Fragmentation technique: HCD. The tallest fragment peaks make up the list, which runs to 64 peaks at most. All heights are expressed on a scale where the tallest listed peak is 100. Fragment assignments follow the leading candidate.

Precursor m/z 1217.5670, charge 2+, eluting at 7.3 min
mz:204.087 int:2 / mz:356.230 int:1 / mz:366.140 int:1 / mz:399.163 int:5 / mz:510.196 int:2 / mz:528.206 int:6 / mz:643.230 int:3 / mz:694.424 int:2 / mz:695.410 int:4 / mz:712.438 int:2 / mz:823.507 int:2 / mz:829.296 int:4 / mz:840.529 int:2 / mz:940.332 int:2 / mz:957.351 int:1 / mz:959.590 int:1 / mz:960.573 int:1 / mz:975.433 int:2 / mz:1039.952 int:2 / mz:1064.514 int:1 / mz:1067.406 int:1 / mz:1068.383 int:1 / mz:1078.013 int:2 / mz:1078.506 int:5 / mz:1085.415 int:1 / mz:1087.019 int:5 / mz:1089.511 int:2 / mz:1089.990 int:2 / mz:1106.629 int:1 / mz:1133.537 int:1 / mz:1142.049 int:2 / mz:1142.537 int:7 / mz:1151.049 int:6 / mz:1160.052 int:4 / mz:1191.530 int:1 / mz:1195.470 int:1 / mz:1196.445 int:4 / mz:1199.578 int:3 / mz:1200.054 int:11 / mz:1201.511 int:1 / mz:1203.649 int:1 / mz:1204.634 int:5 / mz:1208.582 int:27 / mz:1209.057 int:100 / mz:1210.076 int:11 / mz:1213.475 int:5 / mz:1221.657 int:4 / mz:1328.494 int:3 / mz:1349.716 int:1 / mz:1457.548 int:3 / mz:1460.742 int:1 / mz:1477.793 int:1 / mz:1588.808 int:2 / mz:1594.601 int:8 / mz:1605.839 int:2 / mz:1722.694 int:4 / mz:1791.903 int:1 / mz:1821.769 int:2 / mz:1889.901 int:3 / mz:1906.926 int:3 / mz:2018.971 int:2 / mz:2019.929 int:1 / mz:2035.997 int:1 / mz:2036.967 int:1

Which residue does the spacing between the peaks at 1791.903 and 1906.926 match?
For a gap of 115.023, the match is aspartate (D), with residue mass 115.027.

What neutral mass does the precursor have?
2433.119 Da, from (m/z − 1.00728) × 2.

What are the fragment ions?
mz,ion
356.230,b(3)
399.163,y(3)
510.196,y(4)-H2O
528.206,y(4)
643.230,y(5)
694.424,b(6)-H2O
695.410,b(6)-NH3
712.438,b(6)
823.507,b(7)-NH3
829.296,y(7)
840.529,b(7)
940.332,y(8)-NH3
957.351,y(8)
959.590,b(8)-H2O
960.573,b(8)-NH3
975.433,y(16)²⁺
1039.952,y(17)²⁺
1067.406,y(9)-H2O
1068.383,y(9)-NH3
1078.013,b(18)-H2O²⁺
1078.506,b(18)-NH3²⁺
1085.415,y(9)
1087.019,b(18)²⁺
1106.629,b(9)
1142.049,b(19)-H2O²⁺
1142.537,b(19)-NH3²⁺
1151.049,b(19)²⁺
1195.470,y(10)-H2O
1196.445,y(10)-NH3
1203.649,b(10)-H2O
1204.634,b(10)-NH3
1209.057,p-NH3²⁺
1213.475,y(10)
1221.657,b(10)
1328.494,y(11)
1349.716,b(11)
1457.548,y(12)
1460.742,b(12)-NH3
1477.793,b(12)
1588.808,b(13)-NH3
1594.601,y(13)
1605.839,b(13)
1722.694,y(14)
1791.903,b(15)
1821.769,y(15)
1889.901,b(16)-NH3
1906.926,b(16)

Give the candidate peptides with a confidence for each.
1. QKVEKVKHEDQQQGEDEHQD (0.99)